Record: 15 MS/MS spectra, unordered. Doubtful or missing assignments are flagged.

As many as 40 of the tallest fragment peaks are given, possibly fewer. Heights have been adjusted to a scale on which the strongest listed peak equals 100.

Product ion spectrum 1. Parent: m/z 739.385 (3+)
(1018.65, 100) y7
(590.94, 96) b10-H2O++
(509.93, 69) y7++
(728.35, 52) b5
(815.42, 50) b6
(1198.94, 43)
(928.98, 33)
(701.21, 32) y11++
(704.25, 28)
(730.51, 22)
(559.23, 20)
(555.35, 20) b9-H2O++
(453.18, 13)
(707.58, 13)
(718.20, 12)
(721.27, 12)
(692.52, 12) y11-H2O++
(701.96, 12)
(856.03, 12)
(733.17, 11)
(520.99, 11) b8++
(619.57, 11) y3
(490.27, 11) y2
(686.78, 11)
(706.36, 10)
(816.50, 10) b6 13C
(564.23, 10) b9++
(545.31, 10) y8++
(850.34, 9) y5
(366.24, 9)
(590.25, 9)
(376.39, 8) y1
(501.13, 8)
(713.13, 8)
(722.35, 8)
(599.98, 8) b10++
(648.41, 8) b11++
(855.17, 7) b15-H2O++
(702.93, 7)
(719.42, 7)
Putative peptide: [TMT6plex]-N[Deamidated]GQVVSPQSAPAC[Carbamidomethyl]AENK[TMT6plex]
Conf.: fairly high, 85%
PTMs: a TMT 6/10/11-plex tag on the N-terminus, deamidation on N1, carbamidomethylation on C13 and a TMT 6/10/11-plex tag on K17
Calculated mass: 2215.1309 Da

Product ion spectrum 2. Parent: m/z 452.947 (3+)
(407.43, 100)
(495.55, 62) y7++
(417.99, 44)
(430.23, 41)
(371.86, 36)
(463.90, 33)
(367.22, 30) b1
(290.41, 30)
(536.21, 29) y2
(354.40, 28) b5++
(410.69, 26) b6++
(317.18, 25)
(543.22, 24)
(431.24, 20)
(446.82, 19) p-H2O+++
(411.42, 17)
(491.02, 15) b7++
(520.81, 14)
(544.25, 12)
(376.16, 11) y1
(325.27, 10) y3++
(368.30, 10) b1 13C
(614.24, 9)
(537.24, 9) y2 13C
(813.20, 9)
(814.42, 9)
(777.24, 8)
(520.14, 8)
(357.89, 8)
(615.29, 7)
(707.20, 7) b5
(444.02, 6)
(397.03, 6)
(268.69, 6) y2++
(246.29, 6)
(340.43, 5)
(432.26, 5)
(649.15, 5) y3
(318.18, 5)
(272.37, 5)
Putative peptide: [TMT6plex]-HGVALLC[Carbamidomethyl]K[TMT6plex] isolated at M+1
Conf.: fairly high, 85%
PTMs: a TMT 6/10/11-plex tag on the N-terminus, carbamidomethylation on C7 and a TMT 6/10/11-plex tag on K8
Calculated mass: 1354.8161 Da

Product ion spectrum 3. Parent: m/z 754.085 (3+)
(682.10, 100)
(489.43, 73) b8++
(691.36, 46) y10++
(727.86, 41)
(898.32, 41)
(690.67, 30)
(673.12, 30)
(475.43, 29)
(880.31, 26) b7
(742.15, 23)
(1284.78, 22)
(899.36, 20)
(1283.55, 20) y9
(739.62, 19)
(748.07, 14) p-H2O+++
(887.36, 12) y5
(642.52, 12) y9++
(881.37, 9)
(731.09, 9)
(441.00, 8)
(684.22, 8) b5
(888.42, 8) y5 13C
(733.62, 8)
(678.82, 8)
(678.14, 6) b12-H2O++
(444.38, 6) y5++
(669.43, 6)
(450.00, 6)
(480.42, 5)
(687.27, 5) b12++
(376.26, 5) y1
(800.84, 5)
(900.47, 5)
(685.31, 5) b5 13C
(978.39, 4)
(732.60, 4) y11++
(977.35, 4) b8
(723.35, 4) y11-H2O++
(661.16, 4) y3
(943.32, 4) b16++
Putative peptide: [TMT6plex]-DGPNALT[Dehydrated]PPPTTPEWVK[TMT6plex]
Conf.: very low, 35%
Alternatives: [TMT6plex]-DGPNALTPPPT[Dehydrated]TPEWVK[TMT6plex] - very low, 20%; [TMT6plex]-DGPNALTPPPTT[Dehydrated]PEWVK[TMT6plex] - very low, 20%

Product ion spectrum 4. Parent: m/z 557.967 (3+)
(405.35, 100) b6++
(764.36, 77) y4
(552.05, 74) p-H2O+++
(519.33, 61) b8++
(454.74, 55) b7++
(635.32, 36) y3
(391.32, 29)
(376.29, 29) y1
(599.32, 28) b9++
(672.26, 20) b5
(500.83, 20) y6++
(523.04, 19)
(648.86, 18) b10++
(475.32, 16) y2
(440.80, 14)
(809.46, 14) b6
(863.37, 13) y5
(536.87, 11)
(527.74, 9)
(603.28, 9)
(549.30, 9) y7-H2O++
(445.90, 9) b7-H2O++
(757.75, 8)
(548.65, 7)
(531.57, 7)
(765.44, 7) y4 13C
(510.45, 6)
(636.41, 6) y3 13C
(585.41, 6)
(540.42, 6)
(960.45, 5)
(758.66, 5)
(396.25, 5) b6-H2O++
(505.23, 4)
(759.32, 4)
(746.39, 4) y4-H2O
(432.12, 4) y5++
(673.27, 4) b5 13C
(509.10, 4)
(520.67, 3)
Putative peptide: [TMT6plex]-AAQGDHVEC[Carbamidomethyl]VK[TMT6plex]
Conf.: high, 99%
PTMs: a TMT 6/10/11-plex tag on the N-terminus, carbamidomethylation on C9 and a TMT 6/10/11-plex tag on K11
Calculated mass: 1670.8816 Da

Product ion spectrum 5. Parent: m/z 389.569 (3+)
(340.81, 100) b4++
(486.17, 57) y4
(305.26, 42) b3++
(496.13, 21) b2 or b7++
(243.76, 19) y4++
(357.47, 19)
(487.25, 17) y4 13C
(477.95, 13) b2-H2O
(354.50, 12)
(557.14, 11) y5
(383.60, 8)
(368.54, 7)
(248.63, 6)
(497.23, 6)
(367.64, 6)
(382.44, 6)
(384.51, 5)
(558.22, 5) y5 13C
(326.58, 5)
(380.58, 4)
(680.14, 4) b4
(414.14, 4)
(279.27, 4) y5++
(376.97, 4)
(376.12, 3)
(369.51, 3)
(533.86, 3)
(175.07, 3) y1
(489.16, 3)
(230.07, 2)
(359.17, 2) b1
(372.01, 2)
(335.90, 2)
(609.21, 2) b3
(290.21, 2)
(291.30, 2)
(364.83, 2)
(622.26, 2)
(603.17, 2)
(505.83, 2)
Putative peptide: [TMT6plex]-EHLAPTIR isolated at M+1
Conf.: high, 98%
PTMs: a TMT 6/10/11-plex tag on the N-terminus
Calculated mass: 1164.6818 Da

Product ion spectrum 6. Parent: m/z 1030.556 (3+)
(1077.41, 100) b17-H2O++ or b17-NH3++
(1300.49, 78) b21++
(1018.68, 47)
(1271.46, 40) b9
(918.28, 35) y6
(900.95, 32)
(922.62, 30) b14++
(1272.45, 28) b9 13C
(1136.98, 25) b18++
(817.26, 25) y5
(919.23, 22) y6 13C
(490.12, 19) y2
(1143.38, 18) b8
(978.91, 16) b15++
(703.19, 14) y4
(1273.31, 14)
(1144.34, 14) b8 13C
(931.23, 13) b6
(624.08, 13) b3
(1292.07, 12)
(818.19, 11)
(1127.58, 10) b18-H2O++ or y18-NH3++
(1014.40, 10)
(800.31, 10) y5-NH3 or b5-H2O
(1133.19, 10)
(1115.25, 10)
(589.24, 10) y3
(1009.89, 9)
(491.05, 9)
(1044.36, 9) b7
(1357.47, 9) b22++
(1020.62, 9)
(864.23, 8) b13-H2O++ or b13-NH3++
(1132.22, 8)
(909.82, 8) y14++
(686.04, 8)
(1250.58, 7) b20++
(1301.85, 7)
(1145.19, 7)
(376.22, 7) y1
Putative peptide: [TMT6plex]-AC[Carbamidomethyl]YPPLIVQPC[Carbamidomethyl]SEVLTLTNNVNK[TMT6plex] isolated at M+1
Conf.: fairly high, 85%
PTMs: a TMT 6/10/11-plex tag on the N-terminus, carbamidomethylation on C2, carbamidomethylation on C11 and a TMT 6/10/11-plex tag on K23
Calculated mass: 3087.6503 Da

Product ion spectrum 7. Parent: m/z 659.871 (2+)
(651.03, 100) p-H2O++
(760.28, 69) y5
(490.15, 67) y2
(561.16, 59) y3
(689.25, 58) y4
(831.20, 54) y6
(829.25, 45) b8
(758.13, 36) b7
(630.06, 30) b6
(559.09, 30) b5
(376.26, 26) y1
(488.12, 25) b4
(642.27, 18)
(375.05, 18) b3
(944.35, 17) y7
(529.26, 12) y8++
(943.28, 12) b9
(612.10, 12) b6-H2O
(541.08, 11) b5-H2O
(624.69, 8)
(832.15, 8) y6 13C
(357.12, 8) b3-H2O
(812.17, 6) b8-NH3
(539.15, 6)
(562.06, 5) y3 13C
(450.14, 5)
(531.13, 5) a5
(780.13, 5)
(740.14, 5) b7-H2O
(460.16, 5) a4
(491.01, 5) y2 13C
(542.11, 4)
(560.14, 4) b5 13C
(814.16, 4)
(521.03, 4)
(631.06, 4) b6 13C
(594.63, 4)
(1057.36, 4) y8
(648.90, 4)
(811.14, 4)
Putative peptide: C[Carbamidomethyl]TLLAAQANK[TMT6plex]
Conf.: high, 99%
PTMs: carbamidomethylation on C1 and a TMT 6/10/11-plex tag on K10
Calculated mass: 1317.7278 Da

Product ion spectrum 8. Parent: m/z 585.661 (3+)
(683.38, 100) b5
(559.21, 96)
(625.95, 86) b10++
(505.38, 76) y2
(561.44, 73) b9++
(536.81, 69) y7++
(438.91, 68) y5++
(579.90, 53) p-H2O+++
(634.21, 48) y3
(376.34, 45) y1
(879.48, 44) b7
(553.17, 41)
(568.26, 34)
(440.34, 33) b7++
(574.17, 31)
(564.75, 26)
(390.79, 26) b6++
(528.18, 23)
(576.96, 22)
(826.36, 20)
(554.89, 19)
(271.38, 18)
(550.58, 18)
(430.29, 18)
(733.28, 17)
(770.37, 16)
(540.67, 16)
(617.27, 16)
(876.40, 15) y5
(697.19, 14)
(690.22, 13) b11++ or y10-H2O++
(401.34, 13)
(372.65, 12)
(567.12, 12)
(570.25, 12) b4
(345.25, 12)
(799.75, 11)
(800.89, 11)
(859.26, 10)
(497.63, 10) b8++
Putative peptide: [TMT6plex]-GAPDLPVNQEEK[TMT6plex]
Conf.: high, 99%
PTMs: a TMT 6/10/11-plex tag on the N-terminus and a TMT 6/10/11-plex tag on K12
Calculated mass: 1753.9616 Da

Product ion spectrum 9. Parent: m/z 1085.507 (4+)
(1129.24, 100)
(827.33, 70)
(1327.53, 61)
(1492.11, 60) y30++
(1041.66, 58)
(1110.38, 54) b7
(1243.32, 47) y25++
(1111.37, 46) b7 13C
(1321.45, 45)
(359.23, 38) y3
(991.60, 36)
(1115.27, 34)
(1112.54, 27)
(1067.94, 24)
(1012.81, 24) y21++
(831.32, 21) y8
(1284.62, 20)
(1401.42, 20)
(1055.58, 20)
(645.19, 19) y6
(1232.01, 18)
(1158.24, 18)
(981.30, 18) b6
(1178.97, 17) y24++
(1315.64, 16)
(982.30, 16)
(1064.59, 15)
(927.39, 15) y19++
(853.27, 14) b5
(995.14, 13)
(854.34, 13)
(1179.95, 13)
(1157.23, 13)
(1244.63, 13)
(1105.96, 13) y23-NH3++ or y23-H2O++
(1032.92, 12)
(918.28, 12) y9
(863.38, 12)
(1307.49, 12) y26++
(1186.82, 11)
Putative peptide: [TMT6plex]-MYTDIQEPM[Oxidation]LNAAQEQFGGNPFATVGSSSTSGEGTQPSR isolated at M+3
Conf.: low, 60%
Alternatives: [TMT6plex]-MYTDIQEPM[Oxidation]LN[Deamidated]AAQEQFGGNPFATVGSSSTSGEGTQPSR isolated at M+2 - very low, 10%

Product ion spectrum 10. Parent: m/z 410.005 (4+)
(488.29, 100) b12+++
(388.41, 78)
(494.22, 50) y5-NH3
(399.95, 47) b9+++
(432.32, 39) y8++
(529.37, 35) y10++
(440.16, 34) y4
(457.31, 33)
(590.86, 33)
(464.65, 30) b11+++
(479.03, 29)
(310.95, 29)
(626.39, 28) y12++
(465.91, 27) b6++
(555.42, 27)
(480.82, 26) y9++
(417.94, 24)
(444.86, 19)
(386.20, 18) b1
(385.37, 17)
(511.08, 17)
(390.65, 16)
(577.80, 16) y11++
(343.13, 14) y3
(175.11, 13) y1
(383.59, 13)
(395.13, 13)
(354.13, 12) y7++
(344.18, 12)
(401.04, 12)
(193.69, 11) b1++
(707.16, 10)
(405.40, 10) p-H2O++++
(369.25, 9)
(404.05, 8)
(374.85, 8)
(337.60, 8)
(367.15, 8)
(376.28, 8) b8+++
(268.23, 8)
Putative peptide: [TMT6plex]-RPPPPRPVAPPAR
Conf.: high, 99%
PTMs: a TMT 6/10/11-plex tag on the N-terminus
Calculated mass: 1635.9888 Da

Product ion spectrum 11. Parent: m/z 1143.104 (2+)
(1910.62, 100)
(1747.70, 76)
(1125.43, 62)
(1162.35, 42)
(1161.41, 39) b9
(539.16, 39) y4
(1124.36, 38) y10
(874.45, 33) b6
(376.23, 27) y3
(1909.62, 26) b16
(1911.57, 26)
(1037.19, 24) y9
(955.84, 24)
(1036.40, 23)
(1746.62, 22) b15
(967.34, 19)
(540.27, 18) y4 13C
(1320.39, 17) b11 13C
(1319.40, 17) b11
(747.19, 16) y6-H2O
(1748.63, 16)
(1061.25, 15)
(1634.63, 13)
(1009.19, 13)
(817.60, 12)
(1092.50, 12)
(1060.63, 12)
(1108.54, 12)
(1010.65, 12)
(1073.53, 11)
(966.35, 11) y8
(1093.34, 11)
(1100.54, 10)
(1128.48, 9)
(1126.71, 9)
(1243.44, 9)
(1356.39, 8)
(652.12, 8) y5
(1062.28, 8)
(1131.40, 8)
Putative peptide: [TMT6plex]-SWQTAASTVSASNLIYPIF
Conf.: fairly high, 90%
PTMs: a TMT 6/10/11-plex tag on the N-terminus
Calculated mass: 2284.1942 Da

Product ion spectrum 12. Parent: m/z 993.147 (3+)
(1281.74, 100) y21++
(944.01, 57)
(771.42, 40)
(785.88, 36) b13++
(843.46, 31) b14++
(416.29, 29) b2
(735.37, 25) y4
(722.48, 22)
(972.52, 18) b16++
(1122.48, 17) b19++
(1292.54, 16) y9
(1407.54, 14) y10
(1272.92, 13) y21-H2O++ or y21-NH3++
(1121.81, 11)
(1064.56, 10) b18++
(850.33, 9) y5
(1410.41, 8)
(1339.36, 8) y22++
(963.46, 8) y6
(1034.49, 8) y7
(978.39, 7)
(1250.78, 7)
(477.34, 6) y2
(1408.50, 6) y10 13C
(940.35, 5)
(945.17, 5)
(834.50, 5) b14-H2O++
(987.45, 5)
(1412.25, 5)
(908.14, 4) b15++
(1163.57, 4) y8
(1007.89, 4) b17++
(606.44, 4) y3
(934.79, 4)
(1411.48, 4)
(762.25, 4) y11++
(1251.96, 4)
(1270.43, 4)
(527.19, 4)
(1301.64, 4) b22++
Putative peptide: [TMT6plex]-AN[Deamidated]GNARPETVTNDDEEALDEETK[TMT6plex]
Conf.: fairly high, 90%
PTMs: a TMT 6/10/11-plex tag on the N-terminus, deamidation on N2 and a TMT 6/10/11-plex tag on K23
Calculated mass: 2976.4202 Da

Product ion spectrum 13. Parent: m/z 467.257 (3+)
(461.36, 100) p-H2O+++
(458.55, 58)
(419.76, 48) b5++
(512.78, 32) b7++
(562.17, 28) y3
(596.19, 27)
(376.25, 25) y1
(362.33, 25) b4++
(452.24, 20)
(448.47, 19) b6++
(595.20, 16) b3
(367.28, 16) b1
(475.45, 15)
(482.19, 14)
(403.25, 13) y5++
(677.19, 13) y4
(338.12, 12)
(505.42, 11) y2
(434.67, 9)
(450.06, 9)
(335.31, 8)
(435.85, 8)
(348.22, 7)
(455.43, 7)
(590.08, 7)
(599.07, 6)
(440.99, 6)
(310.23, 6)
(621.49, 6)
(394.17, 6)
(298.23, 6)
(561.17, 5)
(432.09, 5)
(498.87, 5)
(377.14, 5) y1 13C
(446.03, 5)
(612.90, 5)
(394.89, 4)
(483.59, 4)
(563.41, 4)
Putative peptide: [TMT6plex]-HVEQN[Deamidated]GEK[TMT6plex]
Conf.: high, 99%
PTMs: a TMT 6/10/11-plex tag on the N-terminus, deamidation on N5 and a TMT 6/10/11-plex tag on K8
Calculated mass: 1398.7509 Da

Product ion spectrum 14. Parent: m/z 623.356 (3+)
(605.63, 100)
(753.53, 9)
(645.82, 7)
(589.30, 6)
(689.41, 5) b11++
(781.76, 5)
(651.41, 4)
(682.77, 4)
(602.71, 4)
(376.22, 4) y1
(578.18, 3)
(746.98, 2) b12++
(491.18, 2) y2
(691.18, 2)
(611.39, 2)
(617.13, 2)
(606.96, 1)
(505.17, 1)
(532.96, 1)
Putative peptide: [TMT6plex]-ANYLGSTQLLSDK[TMT6plex]
Conf.: fairly high, 85%
PTMs: a TMT 6/10/11-plex tag on the N-terminus and a TMT 6/10/11-plex tag on K13
Calculated mass: 1867.0457 Da

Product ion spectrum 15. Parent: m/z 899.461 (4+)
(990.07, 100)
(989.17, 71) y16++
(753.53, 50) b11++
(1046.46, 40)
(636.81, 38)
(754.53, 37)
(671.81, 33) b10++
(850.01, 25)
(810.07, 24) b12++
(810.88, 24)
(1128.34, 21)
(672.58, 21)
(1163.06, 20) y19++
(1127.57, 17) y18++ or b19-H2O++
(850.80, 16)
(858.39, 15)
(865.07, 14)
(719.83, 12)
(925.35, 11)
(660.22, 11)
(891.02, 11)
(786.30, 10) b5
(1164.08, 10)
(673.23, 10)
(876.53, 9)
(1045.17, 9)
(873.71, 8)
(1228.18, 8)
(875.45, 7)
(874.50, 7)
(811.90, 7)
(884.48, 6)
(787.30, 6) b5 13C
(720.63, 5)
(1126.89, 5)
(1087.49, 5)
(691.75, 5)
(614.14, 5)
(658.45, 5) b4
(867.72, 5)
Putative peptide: [TMT6plex]-DVDVQIDQEAYLPEEIAGGVEIYN[Deamidated]GDRK[TMT6plex]
Conf.: low, 40%

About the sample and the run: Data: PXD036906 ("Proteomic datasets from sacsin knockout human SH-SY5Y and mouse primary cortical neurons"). Species of origin: Mus musculus. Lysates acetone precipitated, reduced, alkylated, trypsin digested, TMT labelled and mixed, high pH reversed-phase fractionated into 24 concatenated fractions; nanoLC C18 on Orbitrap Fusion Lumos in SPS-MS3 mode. Proteolysis: trypsin. Acquired with CID fragmentation. The fragment scans are low resolution (about ±0.5 m/z).